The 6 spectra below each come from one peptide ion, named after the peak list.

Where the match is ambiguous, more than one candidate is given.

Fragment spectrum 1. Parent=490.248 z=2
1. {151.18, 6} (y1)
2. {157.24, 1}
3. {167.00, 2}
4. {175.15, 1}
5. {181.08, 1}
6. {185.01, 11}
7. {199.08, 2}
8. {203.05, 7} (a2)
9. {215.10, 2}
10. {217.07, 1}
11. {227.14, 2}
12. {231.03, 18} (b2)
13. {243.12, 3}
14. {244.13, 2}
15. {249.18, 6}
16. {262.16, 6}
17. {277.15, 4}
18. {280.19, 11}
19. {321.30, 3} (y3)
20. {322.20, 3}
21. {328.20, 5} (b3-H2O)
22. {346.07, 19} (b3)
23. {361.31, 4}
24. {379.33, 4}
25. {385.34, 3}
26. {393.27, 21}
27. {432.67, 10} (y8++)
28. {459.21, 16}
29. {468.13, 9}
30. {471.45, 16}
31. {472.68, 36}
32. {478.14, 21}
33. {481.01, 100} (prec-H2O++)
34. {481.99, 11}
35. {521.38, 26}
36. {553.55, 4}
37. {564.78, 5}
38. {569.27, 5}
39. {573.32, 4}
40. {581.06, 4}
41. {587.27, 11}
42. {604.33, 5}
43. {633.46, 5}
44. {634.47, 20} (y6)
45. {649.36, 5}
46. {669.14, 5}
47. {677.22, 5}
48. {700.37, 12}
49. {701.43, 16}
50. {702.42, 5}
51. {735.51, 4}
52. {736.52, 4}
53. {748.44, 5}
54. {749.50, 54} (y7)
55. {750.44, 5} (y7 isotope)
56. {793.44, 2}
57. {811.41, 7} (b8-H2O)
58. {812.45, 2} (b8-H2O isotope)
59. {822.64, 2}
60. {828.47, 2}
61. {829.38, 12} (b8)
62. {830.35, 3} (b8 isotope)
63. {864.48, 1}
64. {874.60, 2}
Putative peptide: DDDDVVIGK[+4.0251], fairly confident
Matched intensity: 45%
Order taken from the database: D4-V6, I7-G8

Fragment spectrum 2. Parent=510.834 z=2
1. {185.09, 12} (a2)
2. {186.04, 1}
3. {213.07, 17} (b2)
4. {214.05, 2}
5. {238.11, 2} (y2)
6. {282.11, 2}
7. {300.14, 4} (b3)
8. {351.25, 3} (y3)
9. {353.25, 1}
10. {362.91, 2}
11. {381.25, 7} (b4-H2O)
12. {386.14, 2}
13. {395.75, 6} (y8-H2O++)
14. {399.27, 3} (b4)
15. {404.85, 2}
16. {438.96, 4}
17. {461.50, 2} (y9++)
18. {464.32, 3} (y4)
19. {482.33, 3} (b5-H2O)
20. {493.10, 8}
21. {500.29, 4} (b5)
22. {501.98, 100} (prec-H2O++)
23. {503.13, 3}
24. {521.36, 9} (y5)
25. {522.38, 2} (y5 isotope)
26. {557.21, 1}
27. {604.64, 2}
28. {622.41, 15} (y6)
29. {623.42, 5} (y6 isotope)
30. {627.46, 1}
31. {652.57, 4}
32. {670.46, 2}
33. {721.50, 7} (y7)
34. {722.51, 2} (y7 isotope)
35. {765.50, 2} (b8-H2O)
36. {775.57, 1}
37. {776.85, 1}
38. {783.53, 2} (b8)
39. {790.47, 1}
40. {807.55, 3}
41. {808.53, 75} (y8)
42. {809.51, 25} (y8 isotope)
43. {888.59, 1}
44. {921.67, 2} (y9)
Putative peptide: VLSVTGILSK[+4.0251], confident
Matched intensity: 87%
Order taken from the database: S9-K10

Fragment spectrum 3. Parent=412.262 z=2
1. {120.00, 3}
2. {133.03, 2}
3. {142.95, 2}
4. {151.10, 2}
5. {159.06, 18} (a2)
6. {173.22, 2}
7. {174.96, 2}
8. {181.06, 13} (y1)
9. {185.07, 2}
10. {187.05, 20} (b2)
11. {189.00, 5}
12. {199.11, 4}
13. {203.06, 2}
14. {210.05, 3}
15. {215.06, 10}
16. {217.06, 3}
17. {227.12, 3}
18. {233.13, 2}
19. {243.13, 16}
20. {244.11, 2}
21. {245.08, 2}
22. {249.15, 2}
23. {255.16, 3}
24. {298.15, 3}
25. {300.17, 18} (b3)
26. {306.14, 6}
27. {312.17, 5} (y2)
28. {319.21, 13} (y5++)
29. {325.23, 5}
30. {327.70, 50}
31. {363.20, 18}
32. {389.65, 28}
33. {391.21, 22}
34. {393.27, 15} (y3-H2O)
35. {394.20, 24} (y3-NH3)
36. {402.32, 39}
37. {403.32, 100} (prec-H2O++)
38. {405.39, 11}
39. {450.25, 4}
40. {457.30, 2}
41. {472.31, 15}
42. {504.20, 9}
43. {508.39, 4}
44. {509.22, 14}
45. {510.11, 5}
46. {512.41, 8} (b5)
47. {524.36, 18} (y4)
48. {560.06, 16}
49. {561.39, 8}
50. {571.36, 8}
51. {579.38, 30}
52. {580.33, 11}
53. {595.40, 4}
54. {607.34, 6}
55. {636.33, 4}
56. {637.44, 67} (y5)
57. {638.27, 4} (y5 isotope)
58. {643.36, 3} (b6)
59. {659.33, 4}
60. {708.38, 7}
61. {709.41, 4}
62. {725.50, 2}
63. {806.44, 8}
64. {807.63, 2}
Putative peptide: SVLIVMR[+6.0201], fairly confident
Matched intensity: 44%
Order taken from the database: S1-V2, I4-V5

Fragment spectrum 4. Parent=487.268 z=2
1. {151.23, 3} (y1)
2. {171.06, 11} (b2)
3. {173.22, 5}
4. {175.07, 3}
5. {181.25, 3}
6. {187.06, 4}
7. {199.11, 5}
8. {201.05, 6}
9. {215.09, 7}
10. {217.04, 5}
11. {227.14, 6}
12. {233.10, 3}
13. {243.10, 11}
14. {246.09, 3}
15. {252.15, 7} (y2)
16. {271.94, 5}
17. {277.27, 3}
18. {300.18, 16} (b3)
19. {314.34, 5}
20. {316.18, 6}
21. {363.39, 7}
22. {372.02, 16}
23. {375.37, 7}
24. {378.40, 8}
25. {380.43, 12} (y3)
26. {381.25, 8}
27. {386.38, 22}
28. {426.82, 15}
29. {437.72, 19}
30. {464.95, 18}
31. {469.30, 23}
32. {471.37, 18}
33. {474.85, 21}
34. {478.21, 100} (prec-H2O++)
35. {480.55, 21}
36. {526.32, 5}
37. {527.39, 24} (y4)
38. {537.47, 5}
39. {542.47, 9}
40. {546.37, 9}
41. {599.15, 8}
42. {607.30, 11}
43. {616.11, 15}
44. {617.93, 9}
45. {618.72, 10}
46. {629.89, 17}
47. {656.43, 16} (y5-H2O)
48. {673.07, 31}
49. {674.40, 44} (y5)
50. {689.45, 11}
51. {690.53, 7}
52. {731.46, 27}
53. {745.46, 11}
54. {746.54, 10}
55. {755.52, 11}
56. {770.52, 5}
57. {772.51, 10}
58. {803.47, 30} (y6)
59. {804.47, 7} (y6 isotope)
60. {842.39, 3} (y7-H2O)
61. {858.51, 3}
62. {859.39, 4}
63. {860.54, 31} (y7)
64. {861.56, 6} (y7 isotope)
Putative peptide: LGEFFQTK[+4.0251], confident
Matched intensity: 38%
Order taken from the database: none

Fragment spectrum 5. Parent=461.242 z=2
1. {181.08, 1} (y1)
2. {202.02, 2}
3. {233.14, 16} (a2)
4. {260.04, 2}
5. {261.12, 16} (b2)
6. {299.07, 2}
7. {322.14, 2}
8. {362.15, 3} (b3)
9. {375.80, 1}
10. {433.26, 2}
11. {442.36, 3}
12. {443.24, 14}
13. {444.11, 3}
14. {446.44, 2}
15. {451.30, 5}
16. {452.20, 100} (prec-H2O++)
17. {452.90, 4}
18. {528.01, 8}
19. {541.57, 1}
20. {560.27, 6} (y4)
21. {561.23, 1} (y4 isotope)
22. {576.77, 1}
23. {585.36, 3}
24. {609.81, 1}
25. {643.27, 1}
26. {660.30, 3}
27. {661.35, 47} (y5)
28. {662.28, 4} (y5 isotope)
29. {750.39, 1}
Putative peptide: FLTTYDR[+6.0201], fairly confident
Matched intensity: 76%
Order taken from the database: F1-L2, T4-D6

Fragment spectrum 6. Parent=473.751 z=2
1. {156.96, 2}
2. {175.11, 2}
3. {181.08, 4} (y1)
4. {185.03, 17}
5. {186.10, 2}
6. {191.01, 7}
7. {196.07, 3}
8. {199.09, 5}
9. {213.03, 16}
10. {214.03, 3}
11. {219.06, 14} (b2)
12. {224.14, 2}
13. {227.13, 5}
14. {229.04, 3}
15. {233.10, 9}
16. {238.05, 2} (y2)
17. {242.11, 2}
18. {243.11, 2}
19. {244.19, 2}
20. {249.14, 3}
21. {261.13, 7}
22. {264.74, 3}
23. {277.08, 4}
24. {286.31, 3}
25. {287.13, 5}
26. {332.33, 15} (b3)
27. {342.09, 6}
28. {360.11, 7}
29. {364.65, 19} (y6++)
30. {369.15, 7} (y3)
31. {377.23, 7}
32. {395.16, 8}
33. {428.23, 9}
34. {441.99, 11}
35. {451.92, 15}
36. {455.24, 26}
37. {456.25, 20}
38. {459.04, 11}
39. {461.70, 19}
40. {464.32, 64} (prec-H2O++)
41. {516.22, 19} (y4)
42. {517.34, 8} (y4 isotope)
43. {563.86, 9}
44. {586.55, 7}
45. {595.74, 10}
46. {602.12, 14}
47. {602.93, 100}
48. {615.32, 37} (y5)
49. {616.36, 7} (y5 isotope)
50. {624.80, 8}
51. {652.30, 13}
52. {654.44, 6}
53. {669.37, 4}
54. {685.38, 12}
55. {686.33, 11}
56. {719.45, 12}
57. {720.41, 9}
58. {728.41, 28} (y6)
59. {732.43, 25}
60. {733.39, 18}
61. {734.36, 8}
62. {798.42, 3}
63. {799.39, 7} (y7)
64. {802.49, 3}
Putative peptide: FAIVM[+15.9949]MGR[+6.0201], fairly confident or FAIVMM[+15.9949]GR[+6.0201], doubtful
The peaks do not settle the modification site.
Matched intensity: 31%
Order taken from the database: none

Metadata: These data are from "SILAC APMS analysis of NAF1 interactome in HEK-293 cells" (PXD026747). Sample origin: Homo sapiens. Affinity purification of GFP-tagged H/ACA RNP proteins (NAF1, NHP2, GAR1) from inducible HEK293 cells with SILAC labelling against control cells without the tagged protein. The aim is to map the interactome and the assembly intermediates of box H/ACA RNPs. Proteolysis: trypsin. The mass spectrometer used for acquisition was LTQ Orbitrap Elite. Low-resolution MS/MS; allow 0.5 m/z on fragment masses.